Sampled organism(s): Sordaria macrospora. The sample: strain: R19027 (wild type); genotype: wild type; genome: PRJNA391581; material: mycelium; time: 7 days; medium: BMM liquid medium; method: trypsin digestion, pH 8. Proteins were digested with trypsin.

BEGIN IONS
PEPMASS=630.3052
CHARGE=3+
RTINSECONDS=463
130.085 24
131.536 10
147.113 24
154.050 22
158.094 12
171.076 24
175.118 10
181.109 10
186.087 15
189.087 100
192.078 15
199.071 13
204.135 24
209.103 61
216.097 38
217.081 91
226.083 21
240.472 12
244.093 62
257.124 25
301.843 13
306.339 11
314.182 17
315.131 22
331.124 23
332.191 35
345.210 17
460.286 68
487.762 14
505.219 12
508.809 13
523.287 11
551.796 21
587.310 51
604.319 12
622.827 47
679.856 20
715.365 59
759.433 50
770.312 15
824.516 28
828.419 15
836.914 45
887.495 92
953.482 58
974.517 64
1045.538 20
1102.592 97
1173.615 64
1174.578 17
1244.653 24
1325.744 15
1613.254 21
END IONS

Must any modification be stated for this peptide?
None to report.

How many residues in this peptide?
Residues: 19.

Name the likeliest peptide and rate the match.
SENEANAAGASQEAVKQGK (prob. 99%)

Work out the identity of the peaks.
| m/z | ion |
|---|---|
| 130.09 | y1-NH3 |
| 147.11 | y1 |
| 158.09 | internal AN-CO |
| 186.09 | internal AN |
| 189.09 | a2 |
| 199.07 | b2-H2O |
| 204.14 | y2 |
| 216.10 | internal SQ |
| 217.08 | b2 |
| 226.08 | internal EN-H2O |
| 244.09 | internal EN |
| 257.12 | internal ANA |
| 314.18 | y3-H2O |
| 315.13 | internal NEA |
| 331.12 | b3 |
| 332.19 | y3 |
| 460.29 | y4 |
| 487.76 | y9++ |
| 523.29 | y10++ |
| 551.80 | y11++ |
| 587.31 | y12++ |
| 622.83 | y13++ |
| 679.86 | y14++ |
| 715.37 | y15++ |
| 759.43 | y7 |
| 828.42 | y17-NH3++ |
| 836.91 | y17++ |
| 887.50 | y8 |
| 974.52 | y9 |
| 1102.59 | y11 |
| 1173.62 | y12 |
| 1244.65 | y13 |

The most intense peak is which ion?
The identity of the m/z 189.087 peak is a2: the first 2 residues (SE), charge 1+, minus CO.

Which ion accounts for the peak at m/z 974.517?
Ion y9 is the peak at m/z 974.517: the last 9 residues (SQEAVKQGK), charge 1+.